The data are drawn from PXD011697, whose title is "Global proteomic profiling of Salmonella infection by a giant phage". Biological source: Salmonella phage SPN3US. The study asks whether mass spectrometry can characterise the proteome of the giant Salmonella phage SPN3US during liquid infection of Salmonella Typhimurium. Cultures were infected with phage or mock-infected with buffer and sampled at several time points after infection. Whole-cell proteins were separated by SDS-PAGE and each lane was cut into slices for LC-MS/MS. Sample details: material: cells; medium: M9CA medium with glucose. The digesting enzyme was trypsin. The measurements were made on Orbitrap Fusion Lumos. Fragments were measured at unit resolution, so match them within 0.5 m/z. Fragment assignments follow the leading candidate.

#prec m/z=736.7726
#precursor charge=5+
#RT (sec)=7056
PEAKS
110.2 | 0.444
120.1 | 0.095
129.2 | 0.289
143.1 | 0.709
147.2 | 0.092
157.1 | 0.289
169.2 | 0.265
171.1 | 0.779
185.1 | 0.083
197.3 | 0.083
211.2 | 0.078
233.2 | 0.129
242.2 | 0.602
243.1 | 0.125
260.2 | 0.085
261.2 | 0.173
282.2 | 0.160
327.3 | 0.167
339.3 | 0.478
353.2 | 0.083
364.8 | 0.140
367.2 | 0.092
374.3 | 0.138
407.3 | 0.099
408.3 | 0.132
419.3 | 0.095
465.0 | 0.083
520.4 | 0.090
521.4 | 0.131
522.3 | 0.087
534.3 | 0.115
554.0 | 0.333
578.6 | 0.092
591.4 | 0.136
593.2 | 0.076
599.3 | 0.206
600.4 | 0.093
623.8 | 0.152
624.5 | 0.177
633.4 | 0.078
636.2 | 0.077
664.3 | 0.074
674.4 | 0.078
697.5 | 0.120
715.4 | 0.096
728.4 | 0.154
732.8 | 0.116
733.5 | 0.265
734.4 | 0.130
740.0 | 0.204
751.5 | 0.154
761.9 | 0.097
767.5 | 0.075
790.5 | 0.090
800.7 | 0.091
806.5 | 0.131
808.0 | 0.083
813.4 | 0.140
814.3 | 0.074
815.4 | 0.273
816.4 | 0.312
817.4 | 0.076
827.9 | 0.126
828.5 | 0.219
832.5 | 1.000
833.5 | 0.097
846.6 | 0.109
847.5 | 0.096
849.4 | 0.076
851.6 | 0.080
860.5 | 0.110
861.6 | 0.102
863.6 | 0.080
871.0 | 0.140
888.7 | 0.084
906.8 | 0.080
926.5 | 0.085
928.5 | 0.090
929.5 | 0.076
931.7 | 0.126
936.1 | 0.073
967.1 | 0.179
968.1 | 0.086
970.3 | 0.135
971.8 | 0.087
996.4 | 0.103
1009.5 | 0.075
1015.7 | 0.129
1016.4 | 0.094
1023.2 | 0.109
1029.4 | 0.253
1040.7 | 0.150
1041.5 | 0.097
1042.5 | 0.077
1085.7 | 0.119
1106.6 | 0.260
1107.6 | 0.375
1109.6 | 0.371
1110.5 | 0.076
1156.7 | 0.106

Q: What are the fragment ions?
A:
y1 +K	147.2
y2 +L	260.2
y3 +M[+15.9949]	407.3
y4 +L	520.4
y5 +A	591.4
y6 +H	728.4
y7 +S	815.4
y8 +L	928.5
y8^2	465.0
y10 +NN	1156.7
y17^2	967.1
b2 +VA	171.1
b3 +A	242.2
b7	636.2
a2	143.1
y16^2 or y24^3	931.7
y18^2 or b19^2	1040.7
imm H	110.2
imm F	120.1

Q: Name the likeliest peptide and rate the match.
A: VAAIPALHDVSEFIHFAC[+57.0215]TSEDINNLSHALM[+15.9949]LK, secure

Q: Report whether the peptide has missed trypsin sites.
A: None.

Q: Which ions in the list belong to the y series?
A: y1, y2, y3, y4, y5, y6, y7, y8, y10 and y17.

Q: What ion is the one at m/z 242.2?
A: The annotation at m/z 242.2 is b3, which stands for the first 3 residues (VAA), charge 1+.

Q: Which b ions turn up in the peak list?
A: b2, b3 and b7.